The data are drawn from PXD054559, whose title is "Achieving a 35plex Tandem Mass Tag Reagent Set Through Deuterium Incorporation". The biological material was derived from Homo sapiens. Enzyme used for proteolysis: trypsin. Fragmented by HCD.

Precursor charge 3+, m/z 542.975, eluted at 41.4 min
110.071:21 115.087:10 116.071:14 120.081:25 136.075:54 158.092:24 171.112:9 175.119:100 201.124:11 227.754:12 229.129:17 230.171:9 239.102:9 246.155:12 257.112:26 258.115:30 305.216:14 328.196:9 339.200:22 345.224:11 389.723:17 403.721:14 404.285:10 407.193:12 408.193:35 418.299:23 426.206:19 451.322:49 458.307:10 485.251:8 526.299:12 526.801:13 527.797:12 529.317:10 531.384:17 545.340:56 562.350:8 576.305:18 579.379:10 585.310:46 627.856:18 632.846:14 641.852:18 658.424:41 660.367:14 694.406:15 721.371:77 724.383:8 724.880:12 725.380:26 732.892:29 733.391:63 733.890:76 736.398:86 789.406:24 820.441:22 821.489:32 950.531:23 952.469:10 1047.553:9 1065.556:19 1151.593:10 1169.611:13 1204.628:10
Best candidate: [+304.2071]-TRDEYLSLVAR (very high)
PTMs: a TMTpro tag on the N-terminus
Molecular formula: C65[13C]7H120N18[15N]2O22
Calculated monoisotopic mass: 1625.9062 Da
Explained intensity: 45%
Assignments:
ion	m/z
y1+	175.12
y5+	545.34
immonium Y	136.08
b7++	585.31
y6+	658.42
y7+	821.49
b4-NH3+	789.41
y1-NH3+	158.09
y8+	950.53
b3++	339.20
y9+	1065.56
b7-H2O++	576.31
b8++	641.85
y2-NH3+	229.13
b8-H2O++	632.85
b3-NH3+	660.37
b4++	403.72
intact tag	305.22
b7+	1169.61
y2+	246.16
y3+	345.22
internal LS	201.12
y4+	458.31
b7-H2O+	1151.59
y10-NH3+	1204.63
b5-NH3+	952.47
y3-NH3+	328.20
y9-H2O+	1047.55
internal VA	171.11
b5++	485.25